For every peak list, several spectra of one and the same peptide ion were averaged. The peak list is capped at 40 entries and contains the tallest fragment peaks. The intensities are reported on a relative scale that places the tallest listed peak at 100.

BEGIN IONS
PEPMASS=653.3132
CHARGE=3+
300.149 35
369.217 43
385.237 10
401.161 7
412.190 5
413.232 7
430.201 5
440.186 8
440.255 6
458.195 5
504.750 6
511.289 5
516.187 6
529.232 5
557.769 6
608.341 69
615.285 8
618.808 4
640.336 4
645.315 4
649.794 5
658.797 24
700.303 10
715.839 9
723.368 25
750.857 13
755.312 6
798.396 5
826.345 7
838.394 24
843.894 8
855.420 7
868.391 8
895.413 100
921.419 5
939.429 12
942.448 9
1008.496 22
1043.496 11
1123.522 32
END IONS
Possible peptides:
  EAAWAISN(+0.98)ATSGGTHDQIK (0.99)
Modifications: deamidation on N8; Theoretical neutral mass: 1956.9177 Da; Intensity explained: 29%; Bond coverage: 11 of 18; Residues whose order the peaks leave open: E1-A3, G13-T14, H15-K19
Fragment annotation:
* 430.201 = a4
* 440.186 = b4-H2O
* 458.195 = b4
* 529.232 = b5
* 557.769 = y11++
* 615.285 = y12++
* 640.336 = y5
* 649.794 = y13-H2O++
* 658.797 = y13++
* 723.368 = y6-H2O
* 750.857 = y15++
* 798.396 = y7
* 838.394 = y8-NH3
* 843.894 = y16++
* 855.420 = y8
* 942.448 = y9
* 1043.496 = y10

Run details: Material from Zea mays was analysed. These are CID spectra.